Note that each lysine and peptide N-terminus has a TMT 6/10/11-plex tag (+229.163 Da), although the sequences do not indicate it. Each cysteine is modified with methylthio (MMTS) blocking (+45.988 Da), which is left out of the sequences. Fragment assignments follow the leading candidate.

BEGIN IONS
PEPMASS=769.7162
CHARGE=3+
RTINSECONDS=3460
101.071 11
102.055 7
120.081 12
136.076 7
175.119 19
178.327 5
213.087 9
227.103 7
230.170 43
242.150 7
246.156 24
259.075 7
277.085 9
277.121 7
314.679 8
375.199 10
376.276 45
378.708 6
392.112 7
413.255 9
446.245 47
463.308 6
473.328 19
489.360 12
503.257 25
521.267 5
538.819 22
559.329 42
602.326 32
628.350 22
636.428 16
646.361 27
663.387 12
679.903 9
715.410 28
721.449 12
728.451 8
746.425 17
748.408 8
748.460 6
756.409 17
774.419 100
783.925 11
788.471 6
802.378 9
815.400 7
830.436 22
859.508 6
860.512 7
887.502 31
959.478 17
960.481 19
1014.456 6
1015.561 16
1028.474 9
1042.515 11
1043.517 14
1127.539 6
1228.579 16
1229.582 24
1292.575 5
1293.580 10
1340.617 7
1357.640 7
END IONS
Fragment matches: 175.119 (y1 +R); 246.156 (y2 +A); 375.199 (y3 +E); 503.257 (y4 +Q); 602.326 (y5 +V); 715.410 (y6 +I); 830.436 (y7 +D); 959.478 (y8 +E); 1292.575 (y11 +GEM[+15.9949]); 446.245 (b2 +TD); 559.329 (b3 +I); 646.361 (b4 +S); 774.419 (b5 +Q); 887.502 (b6 +I); 1015.561 (b7 +Q); 1042.515 (y9-CH4SO); 1228.579 (y11-CH4SO); 628.350 (b4-H2O); 756.409 (b5-H2O); 746.425 (a5); 859.508 (a6); 242.150 (internal QI); 259.075 (internal EM[+15.9949]-H2O); 277.085 (internal EM[+15.9949]); 392.112 (internal M[+15.9949]ED); 101.071 (imm Q); 102.055 (imm E); 230.170 (intact tag); 960.481 (y8 isotope); 1043.517 (y9-CH4SO isotope); 1229.582 (y11-CH4SO isotope)
Proposed sequence: TDISQIQGEM[+15.9949]EDIVQEAR
Confidence: firm, 99%
Could also be: none close
Modified residues: oxidation on M10
Chemical formula: C92[13C]4H160N25[15N]O37S
Error: +0.2 ppm
Share of listed intensity explained: 67%
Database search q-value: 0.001
Cleavage: one end was not made by the enzyme
Stretches of unproven order: T1-D2, G8-M10

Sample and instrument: Sample origin: Mus musculus. Conditions of this sample: strain: C57BL/6J; material: quadriceps muscle; extract: TiO2 phosphopeptide enrichment (acetyl-lysine flow-through); sex: male; mixed groups: young, aged, aged + Corylin, pooled reference. Digestion: trypsin. Acquired on Orbitrap Fusion Lumos.